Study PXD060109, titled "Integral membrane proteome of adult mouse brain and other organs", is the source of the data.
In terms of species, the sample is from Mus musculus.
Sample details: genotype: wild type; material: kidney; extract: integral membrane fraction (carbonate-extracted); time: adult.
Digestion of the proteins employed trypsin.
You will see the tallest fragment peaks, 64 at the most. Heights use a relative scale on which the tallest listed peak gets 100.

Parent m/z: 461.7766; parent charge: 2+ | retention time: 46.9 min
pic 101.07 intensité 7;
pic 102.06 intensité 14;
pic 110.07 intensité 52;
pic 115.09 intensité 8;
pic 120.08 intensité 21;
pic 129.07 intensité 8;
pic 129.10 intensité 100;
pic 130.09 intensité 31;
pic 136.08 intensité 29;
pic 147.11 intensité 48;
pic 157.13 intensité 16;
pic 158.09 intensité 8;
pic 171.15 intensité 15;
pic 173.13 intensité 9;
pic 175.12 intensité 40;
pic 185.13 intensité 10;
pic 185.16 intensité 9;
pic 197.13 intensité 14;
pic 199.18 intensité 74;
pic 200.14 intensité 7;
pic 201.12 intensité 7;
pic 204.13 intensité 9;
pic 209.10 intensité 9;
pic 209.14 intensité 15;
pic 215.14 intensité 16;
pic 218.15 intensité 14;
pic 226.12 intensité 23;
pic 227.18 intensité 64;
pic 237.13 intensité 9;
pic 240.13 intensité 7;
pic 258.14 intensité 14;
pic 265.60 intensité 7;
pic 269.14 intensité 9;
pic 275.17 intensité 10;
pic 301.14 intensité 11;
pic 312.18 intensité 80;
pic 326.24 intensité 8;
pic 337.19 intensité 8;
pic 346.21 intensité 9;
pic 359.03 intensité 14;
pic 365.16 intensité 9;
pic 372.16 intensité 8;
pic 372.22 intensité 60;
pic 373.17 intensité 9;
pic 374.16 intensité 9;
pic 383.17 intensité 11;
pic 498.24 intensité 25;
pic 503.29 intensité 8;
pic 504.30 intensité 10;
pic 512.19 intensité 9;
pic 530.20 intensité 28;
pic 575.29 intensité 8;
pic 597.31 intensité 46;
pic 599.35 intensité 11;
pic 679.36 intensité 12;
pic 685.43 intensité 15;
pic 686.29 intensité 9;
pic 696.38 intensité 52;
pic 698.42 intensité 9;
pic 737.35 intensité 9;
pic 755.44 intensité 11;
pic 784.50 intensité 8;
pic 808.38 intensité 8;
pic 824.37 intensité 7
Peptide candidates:
- LLVVADHR 99%
Modified residues: none | Intensity explained: 37% | Cleavages seen: 5 of 7 | Protein: Disintegrin and metalloproteinase domain-containing protein 17 (Adam17, Q9Z0F8) | Taxon: Mus musculus | Order not fixed by the main ion series: A5-D6
Fragment annotation:
110.07	imm H
158.09	y1-NH3+
175.12	y1+
199.18	a2+
227.18	b2+
312.18	y2+
326.24	b3+
498.24	y4+
597.31	y5+
679.36	y6-NH3+
696.38	y6+
Probable co-eluting peptide: AHSSM(ox)VGVNLPQK (3+), giving y1+ 147.11, b2+ 209.10, y2+ 275.17, y3+ 372.22, b4+ 383.17, b5+ 530.20, y5+ 599.35, b7+ 686.29, y6+ 698.42, y7+ 755.44